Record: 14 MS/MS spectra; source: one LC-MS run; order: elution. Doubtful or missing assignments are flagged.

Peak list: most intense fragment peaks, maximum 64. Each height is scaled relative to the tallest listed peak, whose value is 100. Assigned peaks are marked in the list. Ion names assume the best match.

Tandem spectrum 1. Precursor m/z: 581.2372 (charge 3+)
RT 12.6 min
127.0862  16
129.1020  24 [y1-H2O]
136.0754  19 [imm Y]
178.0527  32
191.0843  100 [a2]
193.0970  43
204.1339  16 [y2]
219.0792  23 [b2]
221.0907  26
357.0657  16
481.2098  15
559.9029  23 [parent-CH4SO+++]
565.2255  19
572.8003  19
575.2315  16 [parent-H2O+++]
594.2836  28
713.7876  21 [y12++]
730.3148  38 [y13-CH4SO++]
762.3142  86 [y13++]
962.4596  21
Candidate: M[+15.9949]APNDGEHTYM[+15.9949]VC[+57.0215]GK
Certainty: 60%

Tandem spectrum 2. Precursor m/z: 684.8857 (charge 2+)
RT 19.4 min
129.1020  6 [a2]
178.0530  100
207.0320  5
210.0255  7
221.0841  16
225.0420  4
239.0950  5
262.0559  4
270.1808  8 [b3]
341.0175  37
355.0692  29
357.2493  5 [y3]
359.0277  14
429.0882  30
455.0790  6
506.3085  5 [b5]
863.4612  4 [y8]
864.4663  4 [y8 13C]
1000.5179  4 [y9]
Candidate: GVIVHYGGQTPLK
Certainty: 90%

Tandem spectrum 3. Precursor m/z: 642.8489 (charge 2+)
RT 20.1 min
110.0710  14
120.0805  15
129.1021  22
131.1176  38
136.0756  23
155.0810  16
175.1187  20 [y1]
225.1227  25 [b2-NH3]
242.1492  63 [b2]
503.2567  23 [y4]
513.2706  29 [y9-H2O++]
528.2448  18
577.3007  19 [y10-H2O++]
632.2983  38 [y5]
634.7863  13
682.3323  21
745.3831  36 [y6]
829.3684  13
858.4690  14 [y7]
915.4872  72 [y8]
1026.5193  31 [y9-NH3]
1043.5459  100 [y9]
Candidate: LQQGLLEQAER
Certainty: 99%

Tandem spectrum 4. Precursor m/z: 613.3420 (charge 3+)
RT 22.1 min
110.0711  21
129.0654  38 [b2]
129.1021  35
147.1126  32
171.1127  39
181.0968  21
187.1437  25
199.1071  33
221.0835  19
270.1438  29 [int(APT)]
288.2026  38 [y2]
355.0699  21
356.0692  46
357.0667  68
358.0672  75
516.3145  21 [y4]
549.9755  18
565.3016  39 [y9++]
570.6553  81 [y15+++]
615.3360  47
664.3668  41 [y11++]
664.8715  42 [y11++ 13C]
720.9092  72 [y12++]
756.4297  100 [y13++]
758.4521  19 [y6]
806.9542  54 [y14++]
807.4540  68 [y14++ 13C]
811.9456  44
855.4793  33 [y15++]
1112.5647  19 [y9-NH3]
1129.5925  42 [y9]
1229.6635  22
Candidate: GAPTALVVNQENKVELR
Certainty: 99%

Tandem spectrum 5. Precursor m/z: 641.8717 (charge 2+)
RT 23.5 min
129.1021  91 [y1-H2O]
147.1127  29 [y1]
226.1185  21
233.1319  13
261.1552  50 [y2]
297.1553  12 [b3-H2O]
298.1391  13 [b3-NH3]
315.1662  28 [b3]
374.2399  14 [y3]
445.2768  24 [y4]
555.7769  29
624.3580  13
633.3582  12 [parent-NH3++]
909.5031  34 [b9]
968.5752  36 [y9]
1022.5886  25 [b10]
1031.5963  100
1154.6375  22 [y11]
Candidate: KGEPELLAAINK
Certainty: 99%

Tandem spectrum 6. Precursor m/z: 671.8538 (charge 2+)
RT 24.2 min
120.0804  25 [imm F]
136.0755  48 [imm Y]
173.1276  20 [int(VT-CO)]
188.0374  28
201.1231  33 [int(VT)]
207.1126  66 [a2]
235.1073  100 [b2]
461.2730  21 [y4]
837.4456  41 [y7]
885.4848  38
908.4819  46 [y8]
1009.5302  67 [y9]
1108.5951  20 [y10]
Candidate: AYVTAFTQSLNK
Certainty: 90%

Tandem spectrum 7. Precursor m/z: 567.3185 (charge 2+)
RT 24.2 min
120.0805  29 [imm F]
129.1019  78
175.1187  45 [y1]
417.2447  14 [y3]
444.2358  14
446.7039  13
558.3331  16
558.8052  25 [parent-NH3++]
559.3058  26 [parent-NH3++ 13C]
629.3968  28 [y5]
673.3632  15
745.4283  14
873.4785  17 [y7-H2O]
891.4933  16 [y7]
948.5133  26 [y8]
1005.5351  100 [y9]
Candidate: KGGFDLVLER
Certainty: 99%

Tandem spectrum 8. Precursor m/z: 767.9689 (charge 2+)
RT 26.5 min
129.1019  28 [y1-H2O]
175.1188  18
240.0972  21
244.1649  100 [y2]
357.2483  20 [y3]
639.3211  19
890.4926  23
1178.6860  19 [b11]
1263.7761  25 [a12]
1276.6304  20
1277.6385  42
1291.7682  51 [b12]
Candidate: KPLPSASLDLRLPK
Certainty: 50%
Could also be: TVRPLNIEVGVLPK (15%)
More than one peptide fits the precursor and some of the fragments.

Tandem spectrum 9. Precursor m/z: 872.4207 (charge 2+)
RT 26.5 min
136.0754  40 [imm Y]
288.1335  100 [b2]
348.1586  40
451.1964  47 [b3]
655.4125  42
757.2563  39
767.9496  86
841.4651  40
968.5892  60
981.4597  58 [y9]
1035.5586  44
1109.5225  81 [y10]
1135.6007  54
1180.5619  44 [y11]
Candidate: TWYLAQGGSEAELYR
Certainty: 90%

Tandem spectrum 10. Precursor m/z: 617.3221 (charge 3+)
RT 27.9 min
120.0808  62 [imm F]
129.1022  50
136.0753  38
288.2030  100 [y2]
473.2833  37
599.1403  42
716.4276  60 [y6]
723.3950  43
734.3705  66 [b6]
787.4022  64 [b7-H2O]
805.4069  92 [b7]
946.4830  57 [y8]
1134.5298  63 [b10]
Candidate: KFDETIAVDDVSLEIR
Certainty: 90%

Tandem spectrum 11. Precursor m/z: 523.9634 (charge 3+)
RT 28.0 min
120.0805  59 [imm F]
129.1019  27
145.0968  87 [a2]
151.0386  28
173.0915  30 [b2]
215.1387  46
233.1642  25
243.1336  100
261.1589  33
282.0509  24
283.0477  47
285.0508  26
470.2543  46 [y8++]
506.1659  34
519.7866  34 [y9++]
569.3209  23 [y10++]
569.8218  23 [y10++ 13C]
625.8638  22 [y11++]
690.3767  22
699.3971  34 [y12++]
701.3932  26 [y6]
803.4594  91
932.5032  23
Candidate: TAFLVVTHDLNLAR
Certainty: 90%

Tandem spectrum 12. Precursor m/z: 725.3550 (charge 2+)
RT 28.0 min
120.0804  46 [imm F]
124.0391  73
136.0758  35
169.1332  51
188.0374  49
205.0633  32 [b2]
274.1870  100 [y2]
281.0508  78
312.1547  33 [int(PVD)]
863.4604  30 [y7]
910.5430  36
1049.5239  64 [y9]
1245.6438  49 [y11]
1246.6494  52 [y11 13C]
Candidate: GM[+15.9949]PVDADLVFDVR
Certainty: 90%

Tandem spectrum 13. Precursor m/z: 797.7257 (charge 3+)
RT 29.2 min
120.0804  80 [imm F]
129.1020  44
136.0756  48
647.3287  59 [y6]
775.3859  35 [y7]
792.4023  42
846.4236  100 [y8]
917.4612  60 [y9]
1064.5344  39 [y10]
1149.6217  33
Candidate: LQDLDVIESNEAFAAQAC[+57.0215]AVAR
Certainty: 60%

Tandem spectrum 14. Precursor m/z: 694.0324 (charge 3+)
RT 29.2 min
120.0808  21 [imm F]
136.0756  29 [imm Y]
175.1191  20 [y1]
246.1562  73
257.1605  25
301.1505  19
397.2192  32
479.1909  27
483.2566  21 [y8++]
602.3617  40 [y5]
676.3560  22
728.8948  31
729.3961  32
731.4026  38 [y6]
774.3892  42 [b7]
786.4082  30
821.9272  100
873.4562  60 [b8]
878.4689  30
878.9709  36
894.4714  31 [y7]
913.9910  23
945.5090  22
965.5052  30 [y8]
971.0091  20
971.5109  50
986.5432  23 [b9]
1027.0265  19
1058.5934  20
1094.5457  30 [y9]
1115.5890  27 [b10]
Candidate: FRQGLGDVIEAYEEVAKR
Certainty: 90%

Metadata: Metaproteomic analysis of biological traces recovered from historical garments to identify proteins from humans, microbes and other organisms. Thirteen textile samples were analysed. Conditions of this sample: material: biological traces on historical clothing; extract: SDS-PAGE single band, trypsin digest. Digested with trypsin. Spectrometer: Orbitrap Astral.